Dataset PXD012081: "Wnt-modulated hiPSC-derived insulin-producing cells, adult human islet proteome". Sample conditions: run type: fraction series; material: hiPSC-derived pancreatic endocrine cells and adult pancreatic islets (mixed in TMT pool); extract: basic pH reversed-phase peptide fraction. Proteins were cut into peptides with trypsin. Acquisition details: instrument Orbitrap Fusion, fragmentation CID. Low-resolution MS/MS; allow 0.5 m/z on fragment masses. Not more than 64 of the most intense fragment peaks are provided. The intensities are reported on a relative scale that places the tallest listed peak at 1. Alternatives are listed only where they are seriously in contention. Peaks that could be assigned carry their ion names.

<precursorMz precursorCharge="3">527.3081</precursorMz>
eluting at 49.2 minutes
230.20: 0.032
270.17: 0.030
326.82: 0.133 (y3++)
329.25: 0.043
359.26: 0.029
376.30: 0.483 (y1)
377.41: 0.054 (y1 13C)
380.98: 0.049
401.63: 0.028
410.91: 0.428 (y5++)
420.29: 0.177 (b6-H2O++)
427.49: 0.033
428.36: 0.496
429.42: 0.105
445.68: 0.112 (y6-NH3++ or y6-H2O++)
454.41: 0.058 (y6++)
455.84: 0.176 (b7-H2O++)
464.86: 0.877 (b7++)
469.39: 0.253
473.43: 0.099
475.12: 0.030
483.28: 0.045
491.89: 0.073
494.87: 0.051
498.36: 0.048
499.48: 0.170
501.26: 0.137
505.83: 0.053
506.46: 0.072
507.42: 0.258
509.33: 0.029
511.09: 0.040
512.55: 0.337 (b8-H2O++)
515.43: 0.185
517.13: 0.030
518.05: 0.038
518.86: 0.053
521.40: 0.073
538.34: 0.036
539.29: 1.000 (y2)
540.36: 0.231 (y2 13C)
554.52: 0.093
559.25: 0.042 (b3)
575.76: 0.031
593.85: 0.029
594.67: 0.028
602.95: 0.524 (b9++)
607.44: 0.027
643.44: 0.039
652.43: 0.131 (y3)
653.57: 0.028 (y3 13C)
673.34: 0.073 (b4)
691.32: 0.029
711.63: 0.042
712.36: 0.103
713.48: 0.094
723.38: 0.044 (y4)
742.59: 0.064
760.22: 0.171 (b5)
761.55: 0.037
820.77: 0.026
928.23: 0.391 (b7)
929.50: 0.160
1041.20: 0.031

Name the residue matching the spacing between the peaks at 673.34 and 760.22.
Taking the difference yields 86.88, in agreement with serine (S), residue mass 87.03.

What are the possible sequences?
[TMT6plex]-ETVNSPAIYK[TMT6plex]
Est. probability: 99%

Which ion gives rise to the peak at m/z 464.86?
The signal at m/z 464.86 is annotated b7++: the first 7 residues (ETVNSPA), charge 2+.

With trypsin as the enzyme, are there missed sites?
No site was missed.

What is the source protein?
Probable U3 small nucleolar RNA-associated protein 11 (UTP11, Q9Y3A2), residues 237 to 246.